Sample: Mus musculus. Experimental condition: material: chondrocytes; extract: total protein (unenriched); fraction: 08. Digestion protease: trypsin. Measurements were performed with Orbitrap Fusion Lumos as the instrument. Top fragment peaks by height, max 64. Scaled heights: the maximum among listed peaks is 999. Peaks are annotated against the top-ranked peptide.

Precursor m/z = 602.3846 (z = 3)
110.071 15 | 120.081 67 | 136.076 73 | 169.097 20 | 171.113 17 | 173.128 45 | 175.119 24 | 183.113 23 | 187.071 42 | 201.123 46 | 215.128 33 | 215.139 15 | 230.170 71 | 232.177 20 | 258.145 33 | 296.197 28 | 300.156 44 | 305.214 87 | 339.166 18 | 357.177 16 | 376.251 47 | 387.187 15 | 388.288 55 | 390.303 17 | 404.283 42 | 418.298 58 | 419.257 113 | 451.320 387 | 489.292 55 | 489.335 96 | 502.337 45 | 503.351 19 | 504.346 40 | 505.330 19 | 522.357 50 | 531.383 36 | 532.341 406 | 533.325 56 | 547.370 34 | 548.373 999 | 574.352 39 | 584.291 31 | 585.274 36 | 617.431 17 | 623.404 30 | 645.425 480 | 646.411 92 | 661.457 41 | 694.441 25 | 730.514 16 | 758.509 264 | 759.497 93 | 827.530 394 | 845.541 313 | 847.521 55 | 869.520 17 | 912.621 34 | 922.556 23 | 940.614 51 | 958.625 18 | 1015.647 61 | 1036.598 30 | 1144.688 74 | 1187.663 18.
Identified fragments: y2+ = 548.373, b3+ = 645.425, b2+ = 532.341, b5-H2O+ = 827.530, y1+ = 451.320, b5+ = 845.541, b4+ = 758.509, b1+ = 419.257, tag ion = 305.214, b8+ = 1144.688, b7+ = 1015.647, y5+ = 847.521, b6-H2O+ = 940.614, internal LS = 201.123, internal LS-CO = 173.128, internal IGE = 300.156, internal GE = 187.071, y3+ = 661.457, a2+ = 504.346, internal SIG = 258.145, internal LS-H2O = 183.113, b6+ = 958.625, a3+ = 617.431, internal IG = 171.113, a4+ = 730.514, internal SIGE = 387.187
Proposed sequence: [+304.2071]-NILLSIGELPK[+304.2071], probability 0.99
Mods: a TMTpro tag on the N-terminus and a TMTpro tag on K11; Molecular formula: C71[13C]14H147N15[15N]4O22; Theoretical neutral mass: 1804.1319 Da; Matched intensity: 73%; Bonds covered: 10 of 10; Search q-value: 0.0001; Protein match: Microsomal triglyceride transfer protein large subunit (Mttp, O08601); Neutral mass: 1804.132 Da; Residues the ladder does not order: none